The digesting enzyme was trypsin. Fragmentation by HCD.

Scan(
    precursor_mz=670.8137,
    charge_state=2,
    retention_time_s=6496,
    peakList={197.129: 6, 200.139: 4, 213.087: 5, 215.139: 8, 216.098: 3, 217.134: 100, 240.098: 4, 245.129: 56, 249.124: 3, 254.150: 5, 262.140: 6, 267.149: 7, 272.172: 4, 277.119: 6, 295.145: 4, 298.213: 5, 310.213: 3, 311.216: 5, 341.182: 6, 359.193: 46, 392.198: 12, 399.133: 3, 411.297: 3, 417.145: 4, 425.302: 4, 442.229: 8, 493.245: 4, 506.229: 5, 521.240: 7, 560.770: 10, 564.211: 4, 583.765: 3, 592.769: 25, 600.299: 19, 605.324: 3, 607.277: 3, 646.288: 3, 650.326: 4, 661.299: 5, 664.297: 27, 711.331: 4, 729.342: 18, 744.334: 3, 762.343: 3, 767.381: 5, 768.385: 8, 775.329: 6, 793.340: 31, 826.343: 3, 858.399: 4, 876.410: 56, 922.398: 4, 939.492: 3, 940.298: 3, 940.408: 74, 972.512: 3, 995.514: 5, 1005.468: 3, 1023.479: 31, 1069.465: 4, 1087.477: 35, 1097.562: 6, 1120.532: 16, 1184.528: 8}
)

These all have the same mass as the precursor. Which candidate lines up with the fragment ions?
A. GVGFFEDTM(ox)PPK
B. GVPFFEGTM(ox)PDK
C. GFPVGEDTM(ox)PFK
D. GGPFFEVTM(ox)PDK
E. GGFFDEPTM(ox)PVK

B, sequence GVPFFEGTM(ox)PDK. Matched b and y ion counts: 2 for A, 11 for B, 1 for C, 4 for D and 0 for E.

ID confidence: very strong, 99%
What each peak is: 262.14 y2 | 359.19 y3 | 506.23 y4 | 607.28 y5 | 664.30 y6 | 793.34 y7 | 940.41 y8 | 1087.48 y9 | 1184.53 y10 | 592.77 y10^2 | 254.15 b3 | 341.18 y3-18 | 442.23 y4-64 | 600.30 y6-64 | 646.29 y6-18 | 729.34 y7-64 | 775.33 y7-18 | 876.41 y8-64 | 922.40 y8-18 | 1023.48 y9-64 | 1069.47 y9-18 | 1120.53 y10-64 | 560.77 y10-64^2 | 583.77 y10-18^2 | 392.20 PFF internal | 521.24 PFFE internal